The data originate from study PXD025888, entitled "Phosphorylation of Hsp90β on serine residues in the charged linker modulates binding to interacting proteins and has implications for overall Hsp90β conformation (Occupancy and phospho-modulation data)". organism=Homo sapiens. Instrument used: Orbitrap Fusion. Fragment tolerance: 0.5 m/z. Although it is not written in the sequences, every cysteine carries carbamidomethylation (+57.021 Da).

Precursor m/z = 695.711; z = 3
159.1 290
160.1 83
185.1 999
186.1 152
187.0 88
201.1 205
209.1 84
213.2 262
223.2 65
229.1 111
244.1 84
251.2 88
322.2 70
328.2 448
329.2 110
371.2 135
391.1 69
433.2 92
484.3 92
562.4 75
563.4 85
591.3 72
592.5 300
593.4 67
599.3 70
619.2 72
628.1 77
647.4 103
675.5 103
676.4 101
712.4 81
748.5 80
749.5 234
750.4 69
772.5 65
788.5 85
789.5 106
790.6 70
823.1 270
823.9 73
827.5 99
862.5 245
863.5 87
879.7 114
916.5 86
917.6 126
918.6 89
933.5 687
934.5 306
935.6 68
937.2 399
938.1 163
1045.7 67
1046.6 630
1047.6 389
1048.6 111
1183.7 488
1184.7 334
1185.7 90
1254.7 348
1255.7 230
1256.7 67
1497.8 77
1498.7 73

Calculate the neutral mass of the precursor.
By the relation M = (m/z − 1.00728) × 3, M is 2084.111 Da.

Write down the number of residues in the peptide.
18 amino acid residues.

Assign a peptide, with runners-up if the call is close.
LVDLFGWAHLANTYISVR[Label:13C(6)15N(4)] (99%)

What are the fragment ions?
{"y1+": 185.1, "y8+": 933.5, "y9+": 1046.6, "y10+": 1183.7, "b3+": 328.2, "y16++": 937.2, "y9+ 13C": 1047.6, "y11+": 1254.7, "y10+ 13C": 1184.7, "y8+ 13C": 934.5, "y10++": 592.5, "imm(W)": 159.1, "y14++": 823.1, "b2+": 213.2, "y7+": 862.5, "y13++": 749.5, "y11+ 13C": 1255.7, "y3+": 371.2, "y15++": 879.7, "y5+": 647.4, "y4+": 484.3, "y7+ 13C": 863.5, "y8-NH3+": 916.5, "y6+": 748.5, "y13+": 1497.8, "y11++": 628.1, "y13+ 13C": 1498.7}

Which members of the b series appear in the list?
b2 and b3.

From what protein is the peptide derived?
Gamma-adducin (ADD3, Q9UEY8), residues 147 to 164.